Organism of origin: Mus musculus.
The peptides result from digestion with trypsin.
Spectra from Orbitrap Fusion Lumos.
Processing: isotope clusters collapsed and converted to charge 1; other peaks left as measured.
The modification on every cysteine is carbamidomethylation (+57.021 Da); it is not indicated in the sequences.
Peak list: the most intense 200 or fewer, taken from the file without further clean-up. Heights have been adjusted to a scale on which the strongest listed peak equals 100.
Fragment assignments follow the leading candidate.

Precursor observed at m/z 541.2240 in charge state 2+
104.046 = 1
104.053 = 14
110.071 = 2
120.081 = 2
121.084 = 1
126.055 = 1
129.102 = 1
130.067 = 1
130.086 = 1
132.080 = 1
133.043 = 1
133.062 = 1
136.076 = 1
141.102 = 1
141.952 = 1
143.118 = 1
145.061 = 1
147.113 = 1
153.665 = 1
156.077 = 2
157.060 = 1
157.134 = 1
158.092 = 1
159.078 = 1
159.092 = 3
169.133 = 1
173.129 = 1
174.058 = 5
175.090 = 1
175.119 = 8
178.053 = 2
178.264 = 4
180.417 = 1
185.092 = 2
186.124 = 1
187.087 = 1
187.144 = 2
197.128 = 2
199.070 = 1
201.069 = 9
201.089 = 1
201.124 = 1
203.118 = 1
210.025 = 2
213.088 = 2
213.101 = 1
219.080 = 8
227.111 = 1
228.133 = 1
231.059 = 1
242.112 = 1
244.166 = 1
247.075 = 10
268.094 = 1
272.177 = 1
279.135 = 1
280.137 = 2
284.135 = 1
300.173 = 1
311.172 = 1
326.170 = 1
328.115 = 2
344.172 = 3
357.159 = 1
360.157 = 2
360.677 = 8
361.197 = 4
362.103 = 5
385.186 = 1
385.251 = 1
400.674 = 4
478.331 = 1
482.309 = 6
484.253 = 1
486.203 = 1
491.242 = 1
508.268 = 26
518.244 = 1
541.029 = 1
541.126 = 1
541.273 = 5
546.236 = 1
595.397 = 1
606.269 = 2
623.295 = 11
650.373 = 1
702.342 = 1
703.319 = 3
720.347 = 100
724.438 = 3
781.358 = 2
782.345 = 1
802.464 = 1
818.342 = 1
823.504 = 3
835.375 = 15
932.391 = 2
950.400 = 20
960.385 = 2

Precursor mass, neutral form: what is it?
1080.433 Da, the result of (m/z minus 1.00728) times 2.

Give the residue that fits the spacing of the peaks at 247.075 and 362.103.
Spacing 115.028 -> aspartate (D), residue mass 115.027.

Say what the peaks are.
720.347 → y5
508.268 → y3
950.400 → y7
835.375 → y6
104.053 → M immonium
623.295 → y4
247.075 → b2
175.119 → y1
360.677 → y5++
219.080 → a2
362.103 → b3
361.197 → y2
703.319 → y5-NH3
159.092 → W immonium
344.172 → y2-NH3
185.092 → int. DP-CO
213.088 → int. DP
360.157 → int. PDF
328.115 → int. DDP
120.081 → F immonium
932.391 → y7-H2O
606.269 → y4-NH3
491.242 → y3-NH3
158.092 → y1-NH3
546.236 → int. PDFW
702.342 → y5-H2O
818.342 → y6-NH3

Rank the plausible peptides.
  MDDPDFWR, near certain, 99%

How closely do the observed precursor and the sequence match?
Theoretical m/z 541.2240; mass error 0.0 ppm.

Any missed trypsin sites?
None present.